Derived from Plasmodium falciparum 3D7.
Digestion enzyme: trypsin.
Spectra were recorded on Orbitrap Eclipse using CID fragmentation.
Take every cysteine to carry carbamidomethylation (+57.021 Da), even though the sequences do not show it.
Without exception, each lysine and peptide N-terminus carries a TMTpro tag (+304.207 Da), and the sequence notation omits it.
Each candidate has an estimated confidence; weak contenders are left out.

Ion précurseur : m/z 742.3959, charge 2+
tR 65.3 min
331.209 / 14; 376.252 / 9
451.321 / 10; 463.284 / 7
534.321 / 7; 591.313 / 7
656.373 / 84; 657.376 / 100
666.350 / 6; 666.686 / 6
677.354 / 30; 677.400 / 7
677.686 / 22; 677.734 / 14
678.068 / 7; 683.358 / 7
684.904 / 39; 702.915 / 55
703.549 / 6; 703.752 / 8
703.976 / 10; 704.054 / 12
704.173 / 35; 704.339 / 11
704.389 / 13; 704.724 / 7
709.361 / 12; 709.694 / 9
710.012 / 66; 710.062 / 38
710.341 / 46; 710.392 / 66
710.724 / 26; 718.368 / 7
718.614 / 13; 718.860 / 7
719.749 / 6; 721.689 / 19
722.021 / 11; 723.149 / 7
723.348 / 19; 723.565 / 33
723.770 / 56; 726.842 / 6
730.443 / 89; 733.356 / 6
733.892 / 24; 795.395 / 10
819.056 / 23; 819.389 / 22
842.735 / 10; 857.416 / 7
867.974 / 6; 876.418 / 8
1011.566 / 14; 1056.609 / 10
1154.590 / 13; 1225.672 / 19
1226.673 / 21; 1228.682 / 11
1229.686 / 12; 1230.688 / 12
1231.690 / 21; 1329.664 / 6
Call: ASALT[+79.9663]PVEGVR [99%]
Mods: phosphorylation on T5 | Intensity explained: 16% | Protein: AP2 domain transcription factor AP2-I (PF3D7_1007700, Q8IJW6) | Location: 938-948 | Observed mass: 1482.777 Da | Order taken from the database: L4-T5, P6-E8, G9-R11
Fragment matches: 331.209 y3 | 376.252 b1 | 463.284 b2 | 534.321 b3 | 656.373 y6 | 730.443 b5-H3PO4